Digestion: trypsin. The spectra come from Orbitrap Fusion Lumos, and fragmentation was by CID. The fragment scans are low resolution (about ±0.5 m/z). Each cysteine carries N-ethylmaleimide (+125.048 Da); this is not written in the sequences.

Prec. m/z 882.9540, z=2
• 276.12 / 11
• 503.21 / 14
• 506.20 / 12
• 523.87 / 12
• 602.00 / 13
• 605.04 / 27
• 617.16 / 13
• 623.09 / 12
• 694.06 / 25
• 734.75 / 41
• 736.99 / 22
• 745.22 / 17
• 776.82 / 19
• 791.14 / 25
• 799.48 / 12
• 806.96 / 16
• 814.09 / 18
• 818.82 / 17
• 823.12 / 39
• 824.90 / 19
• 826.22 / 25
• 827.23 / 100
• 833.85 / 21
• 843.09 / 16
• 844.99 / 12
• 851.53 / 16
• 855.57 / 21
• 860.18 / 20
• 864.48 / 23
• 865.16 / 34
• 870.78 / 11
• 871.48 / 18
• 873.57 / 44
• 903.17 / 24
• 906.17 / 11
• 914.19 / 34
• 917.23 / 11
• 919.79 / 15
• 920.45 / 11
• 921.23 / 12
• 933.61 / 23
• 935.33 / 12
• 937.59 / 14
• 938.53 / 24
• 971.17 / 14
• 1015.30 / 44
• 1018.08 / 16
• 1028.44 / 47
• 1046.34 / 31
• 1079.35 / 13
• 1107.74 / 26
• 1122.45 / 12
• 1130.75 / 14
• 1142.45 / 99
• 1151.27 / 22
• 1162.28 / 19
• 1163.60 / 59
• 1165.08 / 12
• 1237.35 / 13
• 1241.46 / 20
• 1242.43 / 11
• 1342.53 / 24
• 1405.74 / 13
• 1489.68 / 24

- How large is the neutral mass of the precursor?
  It comes to 1763.893 Da, via (m/z − 1.00728) × 2.

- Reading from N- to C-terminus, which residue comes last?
  R, arginine.

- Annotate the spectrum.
  y4: 503.21
y5: 617.16
y7: 827.23
y8: 914.19
y9: 971.17
y10: 1028.44
y11: 1142.45
y12: 1241.46
y13: 1342.53
b5: 623.09
b4-H2O: 506.20
b5-H2O: 605.04
b9-H2O: 920.45
b9-NH3: 921.23
y2 or b2: 276.12
y14 or b14: 1489.68
parent-H2O++: 873.57
y12 13C: 1242.43

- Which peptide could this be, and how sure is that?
  #1 FQFTVNGGSPLNNITR (prob. 99%)

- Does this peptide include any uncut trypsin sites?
  It has none.

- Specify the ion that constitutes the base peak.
  m/z: 827.23 | Ion: y7 | Description: the last 7 residues (PLNNITR), charge 1+

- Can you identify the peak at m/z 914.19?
  That's y8 at m/z 914.19, in other words the last 8 residues (SPLNNITR), charge 1+.

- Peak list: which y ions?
  y4, y5, y7, y8, y9, y10, y11, y12 and y13.